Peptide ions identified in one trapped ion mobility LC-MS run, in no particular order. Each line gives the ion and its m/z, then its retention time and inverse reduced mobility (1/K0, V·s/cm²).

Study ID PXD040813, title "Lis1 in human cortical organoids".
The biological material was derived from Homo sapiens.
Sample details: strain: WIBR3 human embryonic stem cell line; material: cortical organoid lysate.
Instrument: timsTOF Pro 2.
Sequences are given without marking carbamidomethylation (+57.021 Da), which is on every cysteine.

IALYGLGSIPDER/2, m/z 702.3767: 60.1 min, 1/K0 0.937
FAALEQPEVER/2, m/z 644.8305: 37.6 min, 1/K0 0.904
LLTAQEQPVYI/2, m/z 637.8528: 60.6 min, 1/K0 0.896
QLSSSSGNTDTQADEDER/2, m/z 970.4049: 11.3 min, 1/K0 1.033
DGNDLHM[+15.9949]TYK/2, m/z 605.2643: 8.2 min, 1/K0 0.845
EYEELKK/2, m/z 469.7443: 5.4 min, 1/K0 0.774
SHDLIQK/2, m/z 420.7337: 4.3 min, 1/K0 0.746
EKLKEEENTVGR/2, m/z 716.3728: 7.6 min, 1/K0 0.947
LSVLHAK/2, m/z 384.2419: 26.9 min, 1/K0 0.691
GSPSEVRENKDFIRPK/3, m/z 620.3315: 16.3 min, 1/K0 0.848
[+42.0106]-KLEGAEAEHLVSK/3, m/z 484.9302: 31.5 min, 1/K0 0.778
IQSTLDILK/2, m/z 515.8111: 34.9 min, 1/K0 0.817
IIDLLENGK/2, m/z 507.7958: 45.3 min, 1/K0 0.817
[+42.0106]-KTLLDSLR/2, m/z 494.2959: 43.9 min, 1/K0 0.817
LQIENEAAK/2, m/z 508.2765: 16.2 min, 1/K0 0.814
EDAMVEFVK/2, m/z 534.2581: 43.5 min, 1/K0 0.822
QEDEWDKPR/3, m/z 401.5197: 9.8 min, 1/K0 0.718
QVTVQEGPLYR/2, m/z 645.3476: 32.6 min, 1/K0 0.902
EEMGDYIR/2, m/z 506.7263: 28.0 min, 1/K0 0.806
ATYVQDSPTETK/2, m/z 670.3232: 15.1 min, 1/K0 0.910
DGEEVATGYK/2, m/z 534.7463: 15.3 min, 1/K0 0.789
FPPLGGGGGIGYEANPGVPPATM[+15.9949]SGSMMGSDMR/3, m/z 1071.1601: 73.3 min, 1/K0 1.060
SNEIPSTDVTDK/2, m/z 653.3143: 24.0 min, 1/K0 0.891
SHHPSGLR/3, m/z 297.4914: 3.3 min, 1/K0 0.645
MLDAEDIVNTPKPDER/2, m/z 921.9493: 45.7 min, 1/K0 1.113
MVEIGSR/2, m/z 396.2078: 15.0 min, 1/K0 0.702
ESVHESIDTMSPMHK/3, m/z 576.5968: 26.6 min, 1/K0 0.803
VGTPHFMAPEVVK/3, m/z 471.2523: 41.0 min, 1/K0 0.804
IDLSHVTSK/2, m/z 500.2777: 20.6 min, 1/K0 0.824
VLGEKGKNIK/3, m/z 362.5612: 3.9 min, 1/K0 0.700
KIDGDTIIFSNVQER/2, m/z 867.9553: 46.6 min, 1/K0 1.031
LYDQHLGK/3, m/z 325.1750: 10.3 min, 1/K0 0.655
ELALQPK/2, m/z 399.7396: 19.5 min, 1/K0 0.747
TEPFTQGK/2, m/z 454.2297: 10.6 min, 1/K0 0.748
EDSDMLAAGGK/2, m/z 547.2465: 17.9 min, 1/K0 0.810
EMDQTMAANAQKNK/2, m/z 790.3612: 9.9 min, 1/K0 1.046
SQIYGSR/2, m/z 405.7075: 6.4 min, 1/K0 0.734
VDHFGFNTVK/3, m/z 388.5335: 29.0 min, 1/K0 0.706
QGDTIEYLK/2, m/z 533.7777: 29.6 min, 1/K0 0.833
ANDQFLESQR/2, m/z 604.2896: 21.3 min, 1/K0 0.872
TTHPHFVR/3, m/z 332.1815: 6.4 min, 1/K0 0.666
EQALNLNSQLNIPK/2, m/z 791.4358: 52.6 min, 1/K0 1.002